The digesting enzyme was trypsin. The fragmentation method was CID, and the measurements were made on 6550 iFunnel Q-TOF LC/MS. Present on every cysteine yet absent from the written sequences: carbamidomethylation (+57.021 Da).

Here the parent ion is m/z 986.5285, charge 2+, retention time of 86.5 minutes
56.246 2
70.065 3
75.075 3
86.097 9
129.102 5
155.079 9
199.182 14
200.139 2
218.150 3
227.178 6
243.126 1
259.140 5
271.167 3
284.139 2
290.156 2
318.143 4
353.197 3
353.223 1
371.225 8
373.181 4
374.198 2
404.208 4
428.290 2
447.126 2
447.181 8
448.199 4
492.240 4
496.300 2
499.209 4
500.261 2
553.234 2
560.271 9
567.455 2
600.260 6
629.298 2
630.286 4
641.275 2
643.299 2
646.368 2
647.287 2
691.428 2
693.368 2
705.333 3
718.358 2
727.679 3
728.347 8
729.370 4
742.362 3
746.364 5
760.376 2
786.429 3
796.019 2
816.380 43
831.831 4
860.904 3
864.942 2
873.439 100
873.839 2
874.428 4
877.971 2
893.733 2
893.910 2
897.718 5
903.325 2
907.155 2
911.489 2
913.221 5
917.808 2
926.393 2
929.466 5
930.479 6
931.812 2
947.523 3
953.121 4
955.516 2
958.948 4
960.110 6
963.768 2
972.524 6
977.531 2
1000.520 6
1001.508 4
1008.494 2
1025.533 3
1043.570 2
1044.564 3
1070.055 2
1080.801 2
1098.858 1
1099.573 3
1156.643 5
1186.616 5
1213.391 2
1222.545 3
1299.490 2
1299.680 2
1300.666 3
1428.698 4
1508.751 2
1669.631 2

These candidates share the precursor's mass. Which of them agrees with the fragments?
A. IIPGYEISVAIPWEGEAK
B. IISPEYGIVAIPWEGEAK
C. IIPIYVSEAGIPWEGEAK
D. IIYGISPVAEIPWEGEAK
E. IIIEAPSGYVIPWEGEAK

IIPGYEISVAIPWEGEAK (A).

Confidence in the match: 99%
Assignments: 218.150 -> y2 +AK | 404.208 -> y4 +GE | 816.380 -> y7 +PWE | 929.466 -> y8 +I | 1000.520 -> y9 +A | 1099.573 -> y10 +V | 1186.616 -> y11 +S | 1299.680 -> y12 +I | 1428.698 -> y13 +E | 873.439 -> y16^2 +PGY | 227.178 -> b2 +II | 786.429 -> b7 | 972.524 -> b9 +SV | 1043.570 -> b10 +A | 1156.643 -> b11 +I | 129.102 -> y1-18 | 200.139 -> y2-18 | 492.240 -> y9-17^2 | 864.942 -> y16-17^2 | 199.182 -> a2 | 977.531 -> prec-18^2 | 155.079 -> int PG | 284.139 -> int PW | 318.143 -> int PGY | 371.225 -> int ISVA | 447.181 -> int PGYE | 560.271 -> int PGYEI | 70.065 -> immonium P | 86.097 -> immonium L/I